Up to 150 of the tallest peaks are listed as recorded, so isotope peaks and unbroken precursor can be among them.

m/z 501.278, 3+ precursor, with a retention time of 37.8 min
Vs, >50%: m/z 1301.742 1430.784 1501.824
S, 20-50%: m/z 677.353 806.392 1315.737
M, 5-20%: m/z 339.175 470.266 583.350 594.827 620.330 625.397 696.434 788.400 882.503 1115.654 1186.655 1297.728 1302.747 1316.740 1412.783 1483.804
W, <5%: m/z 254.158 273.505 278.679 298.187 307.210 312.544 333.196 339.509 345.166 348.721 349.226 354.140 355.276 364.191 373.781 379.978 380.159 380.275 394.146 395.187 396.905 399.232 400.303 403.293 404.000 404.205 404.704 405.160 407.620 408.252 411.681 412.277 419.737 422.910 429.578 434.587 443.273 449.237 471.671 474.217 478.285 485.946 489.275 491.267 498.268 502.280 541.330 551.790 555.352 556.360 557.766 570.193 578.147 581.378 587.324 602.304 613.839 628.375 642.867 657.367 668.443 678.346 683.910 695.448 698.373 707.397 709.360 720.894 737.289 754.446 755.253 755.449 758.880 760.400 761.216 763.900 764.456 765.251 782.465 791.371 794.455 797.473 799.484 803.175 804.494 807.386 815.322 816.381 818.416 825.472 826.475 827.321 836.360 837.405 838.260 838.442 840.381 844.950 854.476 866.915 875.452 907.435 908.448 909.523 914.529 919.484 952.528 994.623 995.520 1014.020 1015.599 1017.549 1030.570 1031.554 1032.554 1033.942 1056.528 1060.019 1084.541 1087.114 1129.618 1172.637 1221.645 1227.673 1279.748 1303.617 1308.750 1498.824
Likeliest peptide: AELRLLEGMRKW
Confidence: very strong, 99%
Modified residues: none | Chemical formula: C67H112N20O17S | Calculated monoisotopic mass: 1500.8235 Da | Explained intensity: 69% | Backbone bonds with an ion: 10 of 11 | Protein: Tyrosine-protein kinase Fes/Fps (FES, P07332) | Protein positions: 22-33 | Species: Homo sapiens | Residues whose order the peaks leave open: M9-R10
Annotated peaks:
| m/z | ion |
|---|---|
| 1301.742 | y10 |
| 1501.824 | prec |
| 1430.784 | y11 |
| 677.353 | y5 |
| 806.392 | y6 |
| 696.434 | b6 |
| 1412.783 | y11-H2O |
| 583.350 | b5 |
| 1297.728 | b11 |
| 594.827 | y9++ |
| 620.330 | y4 |
| 1302.747 | y10 isotope |
| 470.266 | b4 |
| 882.503 | b8 |
| 339.175 | y5++ |
| 807.386 | y6 isotope |
| 919.484 | y7 |
| 642.867 | y10-NH3++ |
| 668.443 | a6 |
| 555.352 | a5 |
| 825.472 | b7 |
| 707.397 | y11-NH3++ |
| 556.360 | a5 isotope |
| 1032.554 | y8 |
| 399.232 | internal ELR |
| 678.346 | y5 isotope |
| 498.268 | b9-H2O++ |
| 797.473 | a7 |
| 434.587 | y10+++ |
| 345.166 | internal GMR |
| 995.520 | b9-H2O |
| 826.475 | b7 isotope |
| 348.721 | b6++ |
| 395.187 | y6-NH3++ |
| 333.196 | y2 |

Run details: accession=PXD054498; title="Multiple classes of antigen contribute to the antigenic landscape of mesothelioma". The sample is from Homo sapiens. Sample details: material: pleural effusion cells; clinical group: epithelioid malignant pleural mesothelioma; extract: HLA class I peptides (W6/32 immunoprecipitation). Prep note: protease digestion skipped. The instrument was Bruker Daltonics timsTOF series.